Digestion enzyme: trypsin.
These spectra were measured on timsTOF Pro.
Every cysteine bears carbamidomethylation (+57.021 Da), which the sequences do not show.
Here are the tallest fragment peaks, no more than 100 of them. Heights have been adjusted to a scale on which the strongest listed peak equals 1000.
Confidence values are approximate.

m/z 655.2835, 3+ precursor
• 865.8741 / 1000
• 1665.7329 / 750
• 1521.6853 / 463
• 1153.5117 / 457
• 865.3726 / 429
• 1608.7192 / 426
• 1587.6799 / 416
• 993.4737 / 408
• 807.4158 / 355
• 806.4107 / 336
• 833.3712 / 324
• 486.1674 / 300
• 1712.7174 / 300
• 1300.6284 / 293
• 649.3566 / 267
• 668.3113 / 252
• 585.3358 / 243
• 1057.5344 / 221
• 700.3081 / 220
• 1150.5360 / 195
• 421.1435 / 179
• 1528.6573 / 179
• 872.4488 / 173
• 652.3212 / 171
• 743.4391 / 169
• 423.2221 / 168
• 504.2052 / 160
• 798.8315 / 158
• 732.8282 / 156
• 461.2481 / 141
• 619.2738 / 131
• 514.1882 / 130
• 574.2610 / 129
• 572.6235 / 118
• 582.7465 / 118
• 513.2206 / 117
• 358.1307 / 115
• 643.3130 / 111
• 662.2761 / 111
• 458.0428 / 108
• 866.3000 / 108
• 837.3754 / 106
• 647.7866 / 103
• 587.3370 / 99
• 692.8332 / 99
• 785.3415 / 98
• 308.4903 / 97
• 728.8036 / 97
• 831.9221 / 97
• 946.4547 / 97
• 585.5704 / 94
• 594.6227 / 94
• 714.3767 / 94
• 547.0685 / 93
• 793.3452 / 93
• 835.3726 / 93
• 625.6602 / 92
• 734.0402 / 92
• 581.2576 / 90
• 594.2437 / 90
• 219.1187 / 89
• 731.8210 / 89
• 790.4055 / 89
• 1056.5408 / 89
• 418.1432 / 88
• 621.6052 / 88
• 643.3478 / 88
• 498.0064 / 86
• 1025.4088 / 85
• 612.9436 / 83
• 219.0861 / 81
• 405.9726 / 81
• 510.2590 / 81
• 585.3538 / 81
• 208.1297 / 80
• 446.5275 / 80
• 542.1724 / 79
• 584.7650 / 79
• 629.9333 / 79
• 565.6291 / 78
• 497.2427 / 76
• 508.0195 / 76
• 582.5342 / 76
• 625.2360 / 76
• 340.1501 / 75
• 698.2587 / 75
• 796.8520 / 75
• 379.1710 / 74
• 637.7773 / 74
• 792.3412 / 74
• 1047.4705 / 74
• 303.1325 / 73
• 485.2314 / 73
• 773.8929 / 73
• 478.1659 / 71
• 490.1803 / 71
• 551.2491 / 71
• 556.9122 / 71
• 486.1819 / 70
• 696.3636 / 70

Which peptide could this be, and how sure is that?
SFGSGEM(ox)VCGERPMFEK (high)

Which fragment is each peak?
y3 = 423.2221; y6 = 807.4158; y8 = 993.4737; y8++ = 497.2427; y9 = 1153.5117; y11++ = 700.3081; y12 = 1528.6573; y13++ = 793.3452; y15++ = 865.3726; y11-CH4SO++ = 668.3113; y13-CH4SO = 1521.6853; y14-CH4SO = 1608.7192; y15-CH4SO = 1665.7329; y15-NH3 = 1712.7174; y15-CH4SO++ = 833.3712